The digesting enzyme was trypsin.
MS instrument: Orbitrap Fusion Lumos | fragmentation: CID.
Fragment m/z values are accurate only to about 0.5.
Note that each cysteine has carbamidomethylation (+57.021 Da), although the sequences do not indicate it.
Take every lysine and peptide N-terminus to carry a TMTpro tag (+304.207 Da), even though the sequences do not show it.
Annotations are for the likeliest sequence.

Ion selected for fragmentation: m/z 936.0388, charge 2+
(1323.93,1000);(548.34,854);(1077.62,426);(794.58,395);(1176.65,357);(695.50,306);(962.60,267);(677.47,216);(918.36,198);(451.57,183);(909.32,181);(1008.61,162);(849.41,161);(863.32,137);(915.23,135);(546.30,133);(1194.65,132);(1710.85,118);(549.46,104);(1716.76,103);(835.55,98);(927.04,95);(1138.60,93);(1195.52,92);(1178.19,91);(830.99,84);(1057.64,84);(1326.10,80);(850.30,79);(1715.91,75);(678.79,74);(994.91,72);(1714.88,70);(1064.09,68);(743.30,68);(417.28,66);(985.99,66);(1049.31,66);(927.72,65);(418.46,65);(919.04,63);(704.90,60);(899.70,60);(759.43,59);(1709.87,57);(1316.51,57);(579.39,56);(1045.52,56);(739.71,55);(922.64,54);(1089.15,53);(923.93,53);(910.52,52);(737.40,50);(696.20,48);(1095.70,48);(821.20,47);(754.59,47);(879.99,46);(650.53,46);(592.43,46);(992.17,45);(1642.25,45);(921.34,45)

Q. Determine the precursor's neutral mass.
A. 1870.063 Da, the result of (m/z minus 1.00728) times 2.

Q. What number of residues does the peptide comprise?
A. The peptide is 10 residues long.

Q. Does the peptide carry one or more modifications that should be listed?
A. None.

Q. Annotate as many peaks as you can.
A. {"451.57": "y1", "548.34": "y2", "695.50": "y3", "794.58": "y4", "909.32": "y5", "1008.61": "y6", "1194.65": "y7", "546.30": "b2", "677.47": "b3", "863.32": "b4", "962.60": "b5", "1077.62": "b6", "1176.65": "b7", "1323.93": "b8", "835.55": "a4", "927.04": "precursor-H2O^2", "549.46": "y2 13C", "1195.52": "y7 13C"}

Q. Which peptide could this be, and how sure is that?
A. LQMWVDVFPK
Posterior probability: 99%

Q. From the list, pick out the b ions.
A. b2, b3, b4, b5, b6, b7 and b8.

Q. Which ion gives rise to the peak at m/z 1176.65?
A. The signal at m/z 1176.65 corresponds to b7, namely the first 7 residues (LQMWVDV), charge 1+.

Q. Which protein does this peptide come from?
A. Myoferlin (MYOF, Q9NZM1), residues 1760 to 1769.